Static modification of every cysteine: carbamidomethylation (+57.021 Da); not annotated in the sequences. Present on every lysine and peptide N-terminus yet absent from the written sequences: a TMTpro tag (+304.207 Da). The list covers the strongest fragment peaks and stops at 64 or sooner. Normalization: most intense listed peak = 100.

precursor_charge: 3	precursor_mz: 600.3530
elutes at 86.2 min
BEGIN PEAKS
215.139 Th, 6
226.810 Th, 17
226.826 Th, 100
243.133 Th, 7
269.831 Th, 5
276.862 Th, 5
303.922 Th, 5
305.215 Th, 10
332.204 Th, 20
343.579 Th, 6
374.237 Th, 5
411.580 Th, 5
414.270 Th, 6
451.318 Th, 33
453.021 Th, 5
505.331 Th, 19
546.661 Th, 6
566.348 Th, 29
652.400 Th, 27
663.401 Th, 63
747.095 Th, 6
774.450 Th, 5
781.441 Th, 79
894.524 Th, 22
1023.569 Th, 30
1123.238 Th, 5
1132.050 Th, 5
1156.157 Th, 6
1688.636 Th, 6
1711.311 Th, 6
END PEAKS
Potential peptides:
#1 SIFELELPDK, probability 99%
PTMs: only the fixed ones
Elemental formula: C71[13C]14H137N13[15N]4O24
Calculated mass: 1798.0373 Da
Share of listed intensity explained: 63%
Organism: Bdellovibrio bacteriovorus
Measured neutral mass: 1798.037 Da
Order not fixed by the main ion series: S1-I2
Fragment ions:
ion	m/z
internal-EL-CO	215.139
internal-EL	243.133
intact tag	305.215
y3++	332.204
y1	451.318
b2	505.331
y2	566.348
b3	652.400
y3	663.401
b4	781.441
b5	894.524
b6	1023.569

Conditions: Organism: Bdellovibrio bacteriovorus HD100. Recorded for this sample: strain: HD100 and K-12 MG1655; material: cell pellet; genotype: wild type; medium: Ca/HEPES buffer. Proteins were cut into peptides with trypsin. The measurements were made on Orbitrap Fusion Lumos.